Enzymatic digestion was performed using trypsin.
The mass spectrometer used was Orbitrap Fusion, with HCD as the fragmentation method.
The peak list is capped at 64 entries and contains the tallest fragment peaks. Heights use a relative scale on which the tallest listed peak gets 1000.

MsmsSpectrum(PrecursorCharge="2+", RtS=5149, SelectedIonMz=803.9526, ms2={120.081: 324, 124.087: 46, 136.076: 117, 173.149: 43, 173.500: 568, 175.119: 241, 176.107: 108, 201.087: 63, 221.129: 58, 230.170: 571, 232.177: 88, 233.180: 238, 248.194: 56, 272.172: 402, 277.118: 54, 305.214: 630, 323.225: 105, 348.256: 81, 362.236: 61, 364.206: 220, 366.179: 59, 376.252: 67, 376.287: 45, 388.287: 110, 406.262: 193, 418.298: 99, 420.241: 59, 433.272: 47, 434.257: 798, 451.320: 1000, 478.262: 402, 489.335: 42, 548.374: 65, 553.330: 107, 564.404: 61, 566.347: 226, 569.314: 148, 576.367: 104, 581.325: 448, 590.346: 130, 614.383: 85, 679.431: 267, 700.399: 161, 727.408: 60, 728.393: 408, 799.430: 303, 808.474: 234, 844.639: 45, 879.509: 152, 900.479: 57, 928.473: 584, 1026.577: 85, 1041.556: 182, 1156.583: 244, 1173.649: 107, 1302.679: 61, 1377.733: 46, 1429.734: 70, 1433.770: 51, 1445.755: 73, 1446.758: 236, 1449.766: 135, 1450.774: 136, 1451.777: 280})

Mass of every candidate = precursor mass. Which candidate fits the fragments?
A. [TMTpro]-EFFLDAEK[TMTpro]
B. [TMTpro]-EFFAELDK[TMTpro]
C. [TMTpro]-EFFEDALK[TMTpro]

[TMTpro]-EFFAELDK[TMTpro], option B. For the b and y ions, the match counts are 8 for A, 14 for B and 9 for C.

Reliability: 99%
Peak identities:
451.320  y1
434.257  b1
305.214  cleaved tag
928.473  b5
581.325  b2
728.393  b3
120.081  imm(F)
799.430  b4
679.431  y3
1156.583  b7
808.474  y4
566.347  y2
406.262  a1
1041.556  b6
700.399  a3
879.509  y5
553.330  a2
1173.649  y7
1026.577  y6
201.087  int AE
366.179  int FFA
900.479  a5